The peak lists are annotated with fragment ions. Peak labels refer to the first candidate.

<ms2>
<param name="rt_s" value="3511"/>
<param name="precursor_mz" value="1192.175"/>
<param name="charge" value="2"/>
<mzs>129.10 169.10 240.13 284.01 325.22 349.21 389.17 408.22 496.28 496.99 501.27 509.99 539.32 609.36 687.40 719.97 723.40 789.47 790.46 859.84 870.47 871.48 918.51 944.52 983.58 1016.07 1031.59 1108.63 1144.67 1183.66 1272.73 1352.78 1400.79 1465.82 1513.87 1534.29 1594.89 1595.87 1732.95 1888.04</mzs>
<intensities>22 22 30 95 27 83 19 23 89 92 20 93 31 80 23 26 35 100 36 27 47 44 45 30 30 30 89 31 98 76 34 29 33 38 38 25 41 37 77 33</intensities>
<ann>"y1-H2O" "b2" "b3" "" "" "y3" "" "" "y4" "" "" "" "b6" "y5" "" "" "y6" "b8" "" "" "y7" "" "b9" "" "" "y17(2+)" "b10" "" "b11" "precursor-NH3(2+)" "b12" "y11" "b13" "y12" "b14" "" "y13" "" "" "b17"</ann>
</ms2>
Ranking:
1. APAISVLHELIQQIFNLFTTK, secure
Mods: none
Molecular formula: C112H179N27O30
Intensity explained: 60%
Protein match: Interferon alpha-1/13 (IFNA1, P01562)
Stretches of unproven order: A1-P2, S5-V6, L7-H8, T19-K21

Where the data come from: This one is from Homo sapiens. Proteolytic enzyme: trypsin. Precursors were fragmented using HCD.